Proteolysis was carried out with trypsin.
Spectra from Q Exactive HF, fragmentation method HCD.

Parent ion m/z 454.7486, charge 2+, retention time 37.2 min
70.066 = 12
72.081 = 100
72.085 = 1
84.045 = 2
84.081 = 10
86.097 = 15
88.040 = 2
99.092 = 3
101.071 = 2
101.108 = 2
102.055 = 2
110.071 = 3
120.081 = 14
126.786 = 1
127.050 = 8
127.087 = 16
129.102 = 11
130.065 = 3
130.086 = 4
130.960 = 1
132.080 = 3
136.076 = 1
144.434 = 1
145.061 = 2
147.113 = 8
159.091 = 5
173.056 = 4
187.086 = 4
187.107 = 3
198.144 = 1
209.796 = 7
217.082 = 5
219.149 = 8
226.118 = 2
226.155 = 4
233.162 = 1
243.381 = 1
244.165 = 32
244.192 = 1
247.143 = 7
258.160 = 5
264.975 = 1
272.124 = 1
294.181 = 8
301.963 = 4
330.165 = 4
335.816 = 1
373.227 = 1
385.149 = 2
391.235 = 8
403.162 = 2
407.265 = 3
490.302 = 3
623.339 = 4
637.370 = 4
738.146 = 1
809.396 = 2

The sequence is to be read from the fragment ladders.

Taking the precursor at m/z 454.7486 with its charge of 2+, we get a neutral mass of 907.483 Da.

y series, C-terminal end first, starting from the mass of water plus a proton (19.018):
y1 147.113: +128.095 = K
y2 244.165: +97.052 = P
y3 391.235: +147.070 = F
y4 490.302: +99.067 = V
y5 637.370: +147.068 = F
Subtract the last y ion from the whole peptide (MH+): 271.12 = a gap that may be D + R (this step gives no order)

b series from the N-terminal end, starting value H+ (1.007):
b2 173.056: +172.049 = a gap that may be D + G (this step gives no order)
b3 272.124: +99.068 = V

These singly charged ions give only part of the sequence: <172.049>VFVFPK.

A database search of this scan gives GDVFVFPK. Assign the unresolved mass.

172.049: GD, 172.048 by calculation
The peptide's calculated mass is 907.480 Da.

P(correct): 0.99
Fragment matches: 147.113 (y1+); 244.165 (y2+); 391.235 (y3+); 490.302 (y4+); 637.370 (y5+); 173.056 (b2+); 272.124 (b3+); 129.102 (y1-H2O+); 130.086 (y1-NH3+); 226.155 (y2-H2O+); 145.061 (a2+); 219.149 (VF-CO internal); 247.143 (VF internal); 70.066 (imm P); 72.081 (imm V); 84.081 (imm K-NH3); 88.040 (imm D); 101.108 (imm K); 120.081 (imm F)